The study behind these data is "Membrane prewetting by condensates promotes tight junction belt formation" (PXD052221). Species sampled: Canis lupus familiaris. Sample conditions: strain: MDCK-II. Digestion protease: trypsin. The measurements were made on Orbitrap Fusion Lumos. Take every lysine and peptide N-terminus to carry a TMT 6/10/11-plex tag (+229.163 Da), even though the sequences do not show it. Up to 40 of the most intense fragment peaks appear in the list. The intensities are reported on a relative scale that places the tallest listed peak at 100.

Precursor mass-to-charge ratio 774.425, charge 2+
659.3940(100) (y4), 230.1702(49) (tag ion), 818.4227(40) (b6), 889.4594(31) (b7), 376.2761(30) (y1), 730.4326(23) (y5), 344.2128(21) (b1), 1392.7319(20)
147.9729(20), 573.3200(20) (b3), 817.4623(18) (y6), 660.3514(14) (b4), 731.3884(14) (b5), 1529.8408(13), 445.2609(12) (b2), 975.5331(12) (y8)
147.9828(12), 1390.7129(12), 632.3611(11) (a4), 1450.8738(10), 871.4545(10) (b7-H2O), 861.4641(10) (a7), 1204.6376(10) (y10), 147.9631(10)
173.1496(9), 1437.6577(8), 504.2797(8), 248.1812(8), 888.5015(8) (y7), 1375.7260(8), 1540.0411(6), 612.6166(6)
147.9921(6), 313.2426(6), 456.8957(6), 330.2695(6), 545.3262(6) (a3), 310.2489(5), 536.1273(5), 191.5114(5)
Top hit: NTQSASAPGEK
Confidence: 99%
Modifications: only the fixed ones
Theoretical neutral mass: 1546.8357 Da
Intensity explained: 70%
Backbone bonds with an ion: 8 of 10
Source protein: RNA-binding protein 28 (RBM28, A0A8C0QR80)
Position in protein: 197-207
Protein's organism: Canis lupus
Precursor neutral mass: 1546.835 Da
Residues whose order the peaks leave open: P8-E10